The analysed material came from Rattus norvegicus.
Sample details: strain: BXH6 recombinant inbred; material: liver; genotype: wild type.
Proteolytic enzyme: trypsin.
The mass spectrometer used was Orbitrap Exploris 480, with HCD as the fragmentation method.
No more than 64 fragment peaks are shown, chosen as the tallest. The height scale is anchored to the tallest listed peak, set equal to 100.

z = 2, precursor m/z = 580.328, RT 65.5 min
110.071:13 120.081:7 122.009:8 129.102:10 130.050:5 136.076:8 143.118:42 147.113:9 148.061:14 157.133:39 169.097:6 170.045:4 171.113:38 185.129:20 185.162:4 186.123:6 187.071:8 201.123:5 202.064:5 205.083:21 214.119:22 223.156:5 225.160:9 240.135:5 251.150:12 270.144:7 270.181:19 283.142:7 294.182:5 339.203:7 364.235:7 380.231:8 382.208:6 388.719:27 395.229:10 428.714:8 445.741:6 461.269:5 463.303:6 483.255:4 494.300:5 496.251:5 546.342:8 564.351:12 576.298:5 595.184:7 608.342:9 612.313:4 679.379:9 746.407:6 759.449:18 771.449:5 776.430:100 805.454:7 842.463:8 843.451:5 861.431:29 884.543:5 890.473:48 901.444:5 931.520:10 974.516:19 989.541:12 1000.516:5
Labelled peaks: 147.113 (y1), 294.182 (y2), 395.229 (y3), 494.300 (y4), 608.342 (y5), 679.379 (y6), 776.430 (y7), 388.719 (y7²⁺), 890.473 (y8), 445.741 (y8²⁺), 989.541 (y9), 171.113 (b2), 270.181 (b3), 129.102 (y1-H2O), 143.118 (a2), 169.097 (internal-PA), 186.123 (internal-VN-CO), 201.123 (internal-VT), 214.119 (internal-VN), 283.142 (internal-NPA), 382.208 (internal-VNPA), 483.255 (internal-PANVT), 120.081 (Imm-F)
Candidates, best first:
1. GLVNPANVTFK [0.99]
Calculated mass: 1158.6397 Da | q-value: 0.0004 | Protein: Acyl-protein thioesterase 1 (Lypla1, P70470) | Residues: 191-201 | Protein's organism: Rattus norvegicus | Residues whose order the peaks leave open: G1-L2